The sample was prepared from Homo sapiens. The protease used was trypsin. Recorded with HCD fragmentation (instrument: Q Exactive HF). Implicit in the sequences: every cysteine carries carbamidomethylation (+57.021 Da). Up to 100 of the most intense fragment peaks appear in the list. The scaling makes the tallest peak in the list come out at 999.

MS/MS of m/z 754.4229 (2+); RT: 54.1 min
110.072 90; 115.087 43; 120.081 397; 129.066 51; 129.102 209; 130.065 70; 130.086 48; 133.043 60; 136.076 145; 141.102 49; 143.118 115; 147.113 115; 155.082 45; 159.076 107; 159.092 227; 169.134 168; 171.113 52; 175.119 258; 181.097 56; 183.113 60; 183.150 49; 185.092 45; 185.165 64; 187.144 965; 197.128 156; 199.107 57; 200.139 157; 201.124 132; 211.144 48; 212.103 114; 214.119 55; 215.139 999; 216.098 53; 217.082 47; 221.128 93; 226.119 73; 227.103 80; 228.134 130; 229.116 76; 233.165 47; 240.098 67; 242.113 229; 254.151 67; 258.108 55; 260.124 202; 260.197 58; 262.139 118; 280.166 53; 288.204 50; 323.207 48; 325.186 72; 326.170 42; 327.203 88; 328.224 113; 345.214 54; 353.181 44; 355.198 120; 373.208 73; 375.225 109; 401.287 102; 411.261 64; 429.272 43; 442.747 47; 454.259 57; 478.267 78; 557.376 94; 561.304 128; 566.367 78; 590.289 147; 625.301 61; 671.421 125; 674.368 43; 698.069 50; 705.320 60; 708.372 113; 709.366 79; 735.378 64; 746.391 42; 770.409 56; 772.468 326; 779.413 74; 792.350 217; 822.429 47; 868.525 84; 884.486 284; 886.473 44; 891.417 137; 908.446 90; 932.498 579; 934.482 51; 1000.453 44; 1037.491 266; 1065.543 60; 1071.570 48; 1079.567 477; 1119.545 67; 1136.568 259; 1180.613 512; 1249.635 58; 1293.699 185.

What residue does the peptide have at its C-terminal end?
R (arginine).

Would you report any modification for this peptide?
No, nothing to report.

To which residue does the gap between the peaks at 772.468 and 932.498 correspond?
The gap is 160.030, which matches cysteine (C) with carbamidomethylation, residue mass 160.031.

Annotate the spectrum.
mz,ion
175.119,y(1)+ +R
288.204,y(2)+ +L
401.287,y(3)+ +L
557.376,y(5)+ +GV
671.421,y(6)+ +N
772.468,y(7)+ +T
932.498,y(8)+ +C
1079.567,y(9)+ +F
1180.613,y(10)+ +T
1293.699,y(11)+ +L
215.139,b(2)+ +TL
328.224,b(3)+ +L
429.272,b(4)+ +T
197.128,b(2)-H2O+
411.261,b(4)-H2O+
187.144,a(2)+
216.098,int. TN
120.081,imm. F
133.043,imm. C(cam)

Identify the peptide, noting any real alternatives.
* TLLTFCTNGVLLR (99%)

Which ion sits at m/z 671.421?
m/z 671.421 corresponds to y(6)+, i.e. the last 6 residues (NGVLLR), charge 1+.

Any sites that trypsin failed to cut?
Missed cleavages: none.